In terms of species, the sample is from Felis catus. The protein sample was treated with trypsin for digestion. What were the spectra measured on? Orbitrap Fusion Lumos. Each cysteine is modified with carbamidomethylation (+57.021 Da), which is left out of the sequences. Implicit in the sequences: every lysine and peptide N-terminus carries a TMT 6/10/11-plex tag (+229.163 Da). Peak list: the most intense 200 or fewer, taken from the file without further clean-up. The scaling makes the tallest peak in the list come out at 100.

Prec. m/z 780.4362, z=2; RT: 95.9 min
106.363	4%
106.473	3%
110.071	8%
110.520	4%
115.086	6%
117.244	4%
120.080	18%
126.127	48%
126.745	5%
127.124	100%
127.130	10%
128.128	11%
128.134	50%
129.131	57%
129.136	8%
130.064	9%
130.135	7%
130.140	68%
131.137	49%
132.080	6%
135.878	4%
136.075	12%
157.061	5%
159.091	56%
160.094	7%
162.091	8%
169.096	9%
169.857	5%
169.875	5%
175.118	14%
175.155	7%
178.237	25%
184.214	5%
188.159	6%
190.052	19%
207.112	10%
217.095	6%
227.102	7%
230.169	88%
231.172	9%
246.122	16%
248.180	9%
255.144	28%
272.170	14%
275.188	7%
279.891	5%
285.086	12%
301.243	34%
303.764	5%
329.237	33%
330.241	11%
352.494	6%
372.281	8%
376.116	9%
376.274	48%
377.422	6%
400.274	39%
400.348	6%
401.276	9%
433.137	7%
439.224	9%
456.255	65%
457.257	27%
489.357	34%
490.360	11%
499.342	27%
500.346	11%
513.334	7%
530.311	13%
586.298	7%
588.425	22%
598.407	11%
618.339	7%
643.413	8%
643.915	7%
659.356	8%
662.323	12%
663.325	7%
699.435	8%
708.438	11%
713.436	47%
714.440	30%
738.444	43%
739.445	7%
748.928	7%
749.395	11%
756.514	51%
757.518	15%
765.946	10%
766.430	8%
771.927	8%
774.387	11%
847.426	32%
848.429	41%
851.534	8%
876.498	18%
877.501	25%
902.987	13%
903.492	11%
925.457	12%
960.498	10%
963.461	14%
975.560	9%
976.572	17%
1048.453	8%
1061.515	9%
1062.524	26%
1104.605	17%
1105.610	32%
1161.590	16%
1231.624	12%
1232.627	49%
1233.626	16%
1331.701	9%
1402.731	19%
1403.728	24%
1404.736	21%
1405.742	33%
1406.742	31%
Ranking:
  VAVVDYVEPSPR: 99%
PTMs: only the fixed ones
Molecular formula: C68[13C]4H115N16[15N]O21
Monoisotopic mass: 1558.8558 Da
Mass error: +1.3 ppm
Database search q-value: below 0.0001
Protein: thioredoxin-disulfide reductase (NADPH) (TXNRD2, A0ABI7ZIH2)
Organism: Felis catus
Residues the ladder does not order: P9-S10
Assigned peaks: reporter ion (126.127); reporter ion (127.124); reporter ion (127.130); reporter ion (128.128); reporter ion (128.134); reporter ion (129.131); reporter ion (129.136); reporter ion (130.135); reporter ion (130.140); reporter ion (131.137); Y immonium (136.075); y1 (175.118); tag ion (230.169); tag ion+i (231.172); y2-NH3 (255.144); y2 (272.170); a1 (301.243); b1 (329.237); b1+i (330.241); a2 (372.281); b2 (400.274); b2+i (401.276); y4-NH3 (439.224); y4 (456.255); y4+i (457.257); b3 (499.342); b3+i (500.346); b4 (598.407); b5 (713.436); b5+i (714.440); y7 (847.426); b6 (876.498); b7 (975.560); y9 (1061.515); b8 (1104.605); y11 (1231.624)